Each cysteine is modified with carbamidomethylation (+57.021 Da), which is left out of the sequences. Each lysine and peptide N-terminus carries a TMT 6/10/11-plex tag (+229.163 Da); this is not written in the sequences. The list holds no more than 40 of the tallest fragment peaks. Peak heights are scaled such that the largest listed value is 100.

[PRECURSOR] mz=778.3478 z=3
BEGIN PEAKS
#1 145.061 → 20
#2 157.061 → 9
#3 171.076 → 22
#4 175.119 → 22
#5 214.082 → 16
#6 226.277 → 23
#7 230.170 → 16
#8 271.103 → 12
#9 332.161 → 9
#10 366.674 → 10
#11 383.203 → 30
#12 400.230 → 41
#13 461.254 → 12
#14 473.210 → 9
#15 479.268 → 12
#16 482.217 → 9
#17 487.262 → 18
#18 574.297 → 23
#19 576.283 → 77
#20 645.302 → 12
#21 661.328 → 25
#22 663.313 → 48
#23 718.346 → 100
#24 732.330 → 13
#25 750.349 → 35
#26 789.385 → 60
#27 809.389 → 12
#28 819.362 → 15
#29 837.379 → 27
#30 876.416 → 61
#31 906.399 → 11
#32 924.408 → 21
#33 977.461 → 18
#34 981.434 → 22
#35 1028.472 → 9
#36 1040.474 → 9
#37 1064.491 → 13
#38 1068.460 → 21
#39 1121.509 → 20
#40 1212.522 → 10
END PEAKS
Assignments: y_1 +R (175.119), y_4 +PGA (400.230), y_5 +S (487.262), y_6 +S (574.297), y_7 +S (661.328), y_8 +G (718.346), y_9 +A (789.385), y_10 +S (876.416), y_11 +T (977.461), y_12 +S (1064.491), y_13 +G (1121.509), b_3 +SSG (461.254), b_4 +N[Deamidated] (576.283), b_5 +S (663.313), b_6 +S (750.349), b_7 +S (837.379), b_8 +S (924.408), b_9 +G (981.434), b_10 +S (1068.460), b_12 +GS (1212.522), y_4-NH3 (383.203), b_5-H2O (645.302), b_6-H2O (732.330), b_7-H2O (819.362), b_8-H2O (906.399), a_7 (809.389), a_10 (1040.474), SG internal (145.061), tag ion (230.170)
Assignment: SSGN[Deamidated]SSSSGSGSGSTSAGSSSPGAR
Posterior probability: 0.98
Formula: C84[13C]4H146N29[15N]O44; Theoretical neutral mass: 2332.0214 Da; Intensity explained: 85%; Bond coverage: 19 of 24; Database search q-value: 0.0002; From protein: Aspartyl/asparaginyl beta-hydroxylase (ASPH, Q12797); Protein's organism: Homo sapiens; Neutral mass: 2332.022 Da

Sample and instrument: Sample organism: Homo sapiens. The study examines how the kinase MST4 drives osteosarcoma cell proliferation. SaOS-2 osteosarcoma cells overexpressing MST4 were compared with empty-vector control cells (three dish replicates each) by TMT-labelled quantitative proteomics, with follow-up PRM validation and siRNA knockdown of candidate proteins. Sample details: strain: SaOS-2; material: osteosarcoma cells; tmt mix: MST4 overexpression and empty vector control, three replicates each. Enzymatic digestion was performed using trypsin. Instrument: Orbitrap Fusion; fragmentation: HCD.